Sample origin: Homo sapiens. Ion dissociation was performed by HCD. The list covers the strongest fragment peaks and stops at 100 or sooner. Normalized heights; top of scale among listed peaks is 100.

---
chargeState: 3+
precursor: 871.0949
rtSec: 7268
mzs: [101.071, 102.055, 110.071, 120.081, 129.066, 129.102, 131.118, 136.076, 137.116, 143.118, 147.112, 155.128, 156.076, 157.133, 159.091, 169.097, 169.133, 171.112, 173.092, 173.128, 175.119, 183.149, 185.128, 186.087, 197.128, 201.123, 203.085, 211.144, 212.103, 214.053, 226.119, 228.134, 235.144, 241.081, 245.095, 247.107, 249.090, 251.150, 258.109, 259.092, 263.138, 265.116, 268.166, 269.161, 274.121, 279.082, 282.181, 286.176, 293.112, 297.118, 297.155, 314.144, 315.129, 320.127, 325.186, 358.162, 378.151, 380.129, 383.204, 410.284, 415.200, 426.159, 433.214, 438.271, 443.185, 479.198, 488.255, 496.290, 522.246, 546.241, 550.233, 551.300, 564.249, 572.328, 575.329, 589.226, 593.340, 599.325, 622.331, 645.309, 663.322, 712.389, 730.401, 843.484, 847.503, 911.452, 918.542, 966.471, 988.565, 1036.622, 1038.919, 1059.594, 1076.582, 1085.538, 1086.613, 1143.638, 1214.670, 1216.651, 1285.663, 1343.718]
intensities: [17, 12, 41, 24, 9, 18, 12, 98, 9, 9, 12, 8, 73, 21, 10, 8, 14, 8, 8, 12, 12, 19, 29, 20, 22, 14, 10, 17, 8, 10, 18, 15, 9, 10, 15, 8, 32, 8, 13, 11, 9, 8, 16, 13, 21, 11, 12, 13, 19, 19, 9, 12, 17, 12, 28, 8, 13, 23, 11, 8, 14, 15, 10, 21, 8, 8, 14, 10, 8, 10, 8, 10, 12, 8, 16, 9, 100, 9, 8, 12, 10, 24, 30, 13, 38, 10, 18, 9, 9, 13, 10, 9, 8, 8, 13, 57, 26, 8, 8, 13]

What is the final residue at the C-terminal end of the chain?
Histidine, H.

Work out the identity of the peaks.
101.071 Q immonium, 102.055 E immonium, 110.071 H immonium, 129.066 int(AG), 136.076 Y immonium, 156.076 y1, 157.133 a2, 173.092 int(AT), 183.149 int(PL-CO), 185.128 b2, 186.087 int(QG), 211.144 int(PL), 228.134 int(VQ), 249.090 int(TM(+15.99)), 251.150 y2-H2O, 258.109 int(QE), 268.166 b3-H2O, 269.161 y2, 279.082 int(M(+15.99)M), 286.176 b3, 293.112 int(EY), 297.118 int(GQE-H2O), 314.144 int(QGQ), 315.129 int(GQE), 320.127 int(ATM(+15.99)), 325.186 int(PLN), 378.151 int(M(+15.99)MV), 380.129 int(TM(+15.99)M), 383.204 y3, 415.200 b4-H2O, 433.214 b4, 438.271 int(PLNL), 479.198 int(TM(+15.99)MV), 496.290 y4, 546.241 b5-H2O, 564.249 b5, 572.328 y11^2, 593.340 y5, 599.325 y12-NH3^2, 645.309 b6-H2O, 663.322 b6, 730.401 y6, 843.484 y7, 966.471 y18-NH3^2, 1086.613 y10, 1143.638 y11, 1214.670 y12, 1343.718 y13

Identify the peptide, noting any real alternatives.
LATM(+15.99)MVQGQEYEAGGSVIHPLNLH
Assignment confidence: fairly confident

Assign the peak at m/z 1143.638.
m/z 1143.638 corresponds to y11, i.e. the last 11 residues (GGSVIHPLNLH), charge 1+.

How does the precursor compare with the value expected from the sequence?
Calculated m/z 871.0930 implies an error of +2.2 ppm.

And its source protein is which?
Prenylcysteine oxidase 1 (PCYOX1, Q9UHG3), residues 75 to 98.

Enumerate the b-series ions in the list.
b2, b3, b4, b5 and b6.